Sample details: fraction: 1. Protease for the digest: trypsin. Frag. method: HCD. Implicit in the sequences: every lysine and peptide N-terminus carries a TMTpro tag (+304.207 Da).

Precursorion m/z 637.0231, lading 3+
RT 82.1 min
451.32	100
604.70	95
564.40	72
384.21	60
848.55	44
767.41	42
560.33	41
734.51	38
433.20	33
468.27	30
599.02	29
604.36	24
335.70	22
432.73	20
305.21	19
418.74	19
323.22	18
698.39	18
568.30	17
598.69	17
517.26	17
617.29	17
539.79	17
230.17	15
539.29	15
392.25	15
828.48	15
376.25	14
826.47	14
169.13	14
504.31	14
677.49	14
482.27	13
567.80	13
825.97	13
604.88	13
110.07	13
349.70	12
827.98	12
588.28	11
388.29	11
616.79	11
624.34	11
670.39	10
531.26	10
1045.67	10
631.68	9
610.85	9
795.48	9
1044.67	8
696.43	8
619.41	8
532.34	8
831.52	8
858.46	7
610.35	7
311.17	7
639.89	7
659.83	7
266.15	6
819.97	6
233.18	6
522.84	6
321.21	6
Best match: AQGHS(ph)PVNGLLK
Assignment confidence: 0.99
Mass error: -0.2 ppm; Matched intensity: 57%; Bond coverage: 9 of 11
Peak annotations:
Imm-H: 110.07
tag ion: 305.21
internal PVN: 311.17
b4++: 349.70
b1+: 376.25
b5-H3PO4++: 384.21
b6-H3PO4++: 432.73
b5++: 433.20
y1+: 451.32
b7-H3PO4++: 482.27
b2+: 504.31
y7++: 522.84
b7++: 531.26
b8-H3PO4++: 539.29
b8-H3PO4++ 13C: 539.79
y2+: 564.40
b9-H3PO4++: 567.80
b9-H3PO4++ 13C: 568.30
b8++: 588.28
parent-H3PO4+++: 604.36
b9++: 616.79
b10-H3PO4++: 624.34
a4+: 670.39
y3+: 677.49
b4+: 698.39
y4+: 734.51
y11++: 767.41
y5-NH3+: 831.52
y5+: 848.55
y7+: 1044.67
y7+ 13C: 1045.67